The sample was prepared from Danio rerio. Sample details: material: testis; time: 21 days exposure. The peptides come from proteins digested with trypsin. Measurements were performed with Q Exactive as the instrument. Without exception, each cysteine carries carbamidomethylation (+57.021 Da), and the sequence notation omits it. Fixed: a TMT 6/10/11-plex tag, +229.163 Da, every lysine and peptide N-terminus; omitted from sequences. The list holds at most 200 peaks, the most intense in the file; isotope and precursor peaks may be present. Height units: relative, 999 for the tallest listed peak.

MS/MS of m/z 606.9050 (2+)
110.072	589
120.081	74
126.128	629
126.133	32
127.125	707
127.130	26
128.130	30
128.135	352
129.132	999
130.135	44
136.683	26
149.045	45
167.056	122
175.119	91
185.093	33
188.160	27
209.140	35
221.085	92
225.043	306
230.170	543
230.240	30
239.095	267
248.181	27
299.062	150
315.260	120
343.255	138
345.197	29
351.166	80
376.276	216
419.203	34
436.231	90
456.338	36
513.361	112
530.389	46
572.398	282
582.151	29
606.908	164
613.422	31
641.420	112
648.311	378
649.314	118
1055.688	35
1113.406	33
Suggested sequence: LLGQPVK 95%
Chemical formula: C51[13C]8H103N11[15N]2O13
Calculated monoisotopic mass: 1211.8007 Da
Error: -4.4 ppm
Explained intensity: 62%
Bond coverage: 5 of 6
From protein: Nucleolin (ncl, F1R6L6)
Residues: 351-357
Neutral mass: 1211.795 Da
Order taken from the database: P5-V6
Assignments: {"129.132": "reporter ion", "127.125": "reporter ion", "126.128": "reporter ion", "230.170": "intact tag", "128.135": "reporter ion", "572.398": "y3", "376.276": "y1", "606.908": "precursor²⁺", "343.255": "b1", "315.260": "a1", "641.420": "b4", "513.361": "b3", "130.135": "reporter ion", "456.338": "b2", "126.133": "reporter ion", "613.422": "a4", "128.130": "reporter ion", "127.130": "reporter ion"}